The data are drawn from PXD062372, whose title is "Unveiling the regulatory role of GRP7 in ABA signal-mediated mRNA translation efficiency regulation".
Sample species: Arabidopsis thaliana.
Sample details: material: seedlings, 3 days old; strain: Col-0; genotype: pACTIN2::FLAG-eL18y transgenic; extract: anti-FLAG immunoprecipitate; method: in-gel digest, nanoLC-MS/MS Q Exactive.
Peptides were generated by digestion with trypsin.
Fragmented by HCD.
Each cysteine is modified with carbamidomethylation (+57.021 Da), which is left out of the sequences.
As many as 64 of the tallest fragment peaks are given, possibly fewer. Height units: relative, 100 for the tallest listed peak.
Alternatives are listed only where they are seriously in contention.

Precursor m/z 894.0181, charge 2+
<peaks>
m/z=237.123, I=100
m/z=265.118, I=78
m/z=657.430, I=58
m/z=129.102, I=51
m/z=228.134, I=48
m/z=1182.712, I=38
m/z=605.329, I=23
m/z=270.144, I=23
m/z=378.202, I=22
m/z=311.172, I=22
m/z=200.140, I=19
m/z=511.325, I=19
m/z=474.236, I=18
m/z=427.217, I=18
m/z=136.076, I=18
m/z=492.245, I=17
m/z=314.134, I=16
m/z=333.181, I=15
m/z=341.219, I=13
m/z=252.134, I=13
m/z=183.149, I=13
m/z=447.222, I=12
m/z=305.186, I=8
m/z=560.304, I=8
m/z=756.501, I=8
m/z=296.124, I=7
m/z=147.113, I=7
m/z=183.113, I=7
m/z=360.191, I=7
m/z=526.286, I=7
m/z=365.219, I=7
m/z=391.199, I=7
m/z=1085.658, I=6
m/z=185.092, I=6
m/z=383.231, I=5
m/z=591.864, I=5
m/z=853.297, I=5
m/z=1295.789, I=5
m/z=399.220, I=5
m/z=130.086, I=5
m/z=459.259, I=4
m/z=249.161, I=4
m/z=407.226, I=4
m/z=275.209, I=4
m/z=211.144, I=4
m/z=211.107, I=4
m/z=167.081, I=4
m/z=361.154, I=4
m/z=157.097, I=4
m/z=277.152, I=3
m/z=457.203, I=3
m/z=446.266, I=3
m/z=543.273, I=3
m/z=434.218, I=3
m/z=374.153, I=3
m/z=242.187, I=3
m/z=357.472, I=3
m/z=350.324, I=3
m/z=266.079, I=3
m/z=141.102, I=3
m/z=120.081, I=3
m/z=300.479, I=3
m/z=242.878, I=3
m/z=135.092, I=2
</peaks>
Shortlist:
* TYLNLPSEIVPATLKK	near certain
Mods: none | Chemical formula: C83H139N19O24 | Intensity explained: 83% | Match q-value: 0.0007 | Protein match: Small ribosomal subunit protein eS10y (RPS10B, Q9FFS8) | Taxon: Arabidopsis thaliana | Precursor neutral mass: 1786.022 Da
Interpreted peaks:
129.102 → y1-H2O
130.086 → y1-NH3
136.076 → Y immonium
147.113 → y1
157.097 → PS-CO internal
167.081 → PS-H2O internal
183.149 → LP-CO internal
185.092 → PS internal
200.140 → LN-CO internal
211.144 → LP internal
228.134 → LN internal
237.123 → a2
242.187 → LK internal
249.161 → YL-CO internal
252.134 → PAT-H2O internal
265.118 → b2
270.144 → PAT internal
275.209 → y2
277.152 → YL internal
296.124 → PSE-H2O internal
314.134 → PSE internal
341.219 → LNL internal
360.191 → b3-H2O
378.202 → b3
383.231 → PATL internal
391.199 → YLN internal
427.217 → LPSE internal
474.236 → b4-H2O
492.245 → b4
511.325 → PATLK internal
526.286 → PSEIV internal
591.864 → y11^2
605.329 → b5
657.430 → y6
756.501 → y7
1085.658 → y10
1182.712 → y11
1295.789 → y12